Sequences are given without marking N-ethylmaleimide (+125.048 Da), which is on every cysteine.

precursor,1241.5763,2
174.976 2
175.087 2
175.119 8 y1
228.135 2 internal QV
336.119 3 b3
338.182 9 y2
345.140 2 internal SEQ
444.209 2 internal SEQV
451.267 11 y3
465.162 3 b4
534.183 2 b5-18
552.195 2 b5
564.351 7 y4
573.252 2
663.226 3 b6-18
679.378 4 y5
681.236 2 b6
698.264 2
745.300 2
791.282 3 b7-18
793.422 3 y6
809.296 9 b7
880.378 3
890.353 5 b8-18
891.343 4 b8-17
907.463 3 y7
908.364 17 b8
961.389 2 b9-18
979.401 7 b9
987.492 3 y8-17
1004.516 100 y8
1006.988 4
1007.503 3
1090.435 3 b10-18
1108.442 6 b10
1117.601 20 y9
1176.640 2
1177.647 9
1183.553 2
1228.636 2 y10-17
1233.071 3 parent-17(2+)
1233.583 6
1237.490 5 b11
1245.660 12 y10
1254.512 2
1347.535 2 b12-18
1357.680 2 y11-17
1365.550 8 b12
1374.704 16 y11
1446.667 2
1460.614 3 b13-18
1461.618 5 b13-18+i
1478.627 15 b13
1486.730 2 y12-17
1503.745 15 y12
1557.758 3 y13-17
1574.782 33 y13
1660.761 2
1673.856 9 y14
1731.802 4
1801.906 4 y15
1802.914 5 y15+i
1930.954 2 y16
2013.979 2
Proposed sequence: YGDESEQVAEEQLPNNDILYR (confidence 0.98)
Formula: C106H160N28O41
Calculated mass: 2481.1296 Da
Bond coverage: 18 of 20
Taxon: Drosophila melanogaster
Measured neutral mass: 2481.138 Da
Order not shown by the fragments: Y1-D3

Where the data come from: The analysed material came from Drosophila melanogaster. Proteins were subjected to digestion with trypsin. The mass spectrometer used was Q Exactive Plus, with HCD as the fragmentation method.